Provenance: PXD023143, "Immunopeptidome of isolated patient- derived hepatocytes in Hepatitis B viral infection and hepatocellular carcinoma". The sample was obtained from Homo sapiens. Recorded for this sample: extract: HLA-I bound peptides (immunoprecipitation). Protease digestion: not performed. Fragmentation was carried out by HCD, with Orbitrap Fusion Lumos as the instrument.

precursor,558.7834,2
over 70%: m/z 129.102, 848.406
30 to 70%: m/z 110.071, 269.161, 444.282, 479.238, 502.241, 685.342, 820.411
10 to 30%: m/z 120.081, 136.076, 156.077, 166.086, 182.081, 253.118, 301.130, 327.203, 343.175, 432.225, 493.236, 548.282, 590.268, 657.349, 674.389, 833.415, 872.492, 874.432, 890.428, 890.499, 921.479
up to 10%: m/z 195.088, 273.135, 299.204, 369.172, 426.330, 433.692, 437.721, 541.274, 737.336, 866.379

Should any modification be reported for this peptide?
No reportable modification.

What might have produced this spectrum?
RDYLHYHI (firm)

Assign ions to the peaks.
[(110.071, "immonium H"), (136.076, "immonium Y"), (269.161, "y2"), (343.175, "b5^2+"), (432.225, "y3"), (493.236, "b7^2+"), (548.282, "b4"), (657.349, "a5"), (685.342, "b5"), (820.411, "a6"), (848.406, "b6")]

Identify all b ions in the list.
b4, b5, b6 and b7.

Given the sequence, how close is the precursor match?
m/z (calc) = 558.7829; error = +0.9 ppm.